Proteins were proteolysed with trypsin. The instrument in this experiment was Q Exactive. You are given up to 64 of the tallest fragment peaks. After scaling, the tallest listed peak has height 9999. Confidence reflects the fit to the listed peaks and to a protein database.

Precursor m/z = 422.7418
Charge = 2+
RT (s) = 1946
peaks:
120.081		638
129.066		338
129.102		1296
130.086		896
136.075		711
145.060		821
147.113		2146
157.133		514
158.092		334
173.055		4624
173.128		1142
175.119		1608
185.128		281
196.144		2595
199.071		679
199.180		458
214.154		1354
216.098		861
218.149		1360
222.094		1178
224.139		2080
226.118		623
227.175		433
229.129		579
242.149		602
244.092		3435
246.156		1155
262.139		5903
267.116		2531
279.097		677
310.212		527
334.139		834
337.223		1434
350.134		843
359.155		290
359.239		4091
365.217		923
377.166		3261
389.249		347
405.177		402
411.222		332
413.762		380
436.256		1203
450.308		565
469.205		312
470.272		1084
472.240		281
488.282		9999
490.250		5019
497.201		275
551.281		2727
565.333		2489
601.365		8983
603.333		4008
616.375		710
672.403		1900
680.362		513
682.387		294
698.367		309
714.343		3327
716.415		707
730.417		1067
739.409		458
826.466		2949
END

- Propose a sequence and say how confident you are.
  QLILDDK
Confidence: near certain

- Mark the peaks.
  129.102 y1-18
130.086 y1-17
147.113 y1
214.154 a2
224.139 b2-18
242.149 b2
262.139 y2
337.223 b3-18
359.155 y3-18
377.166 y3
450.308 b4-18
472.240 y4-18
490.250 y4
565.333 b5-18
603.333 y5
680.362 b6-18
698.367 b6
716.415 y6
Probable co-eluting peptide: DGALELAR, 2+, precursor 422.73. Ions: b2 173.055, y1 175.119, b3 244.092, y2 246.156, y3 359.239, y4 488.282, y5 601.365, y6 672.403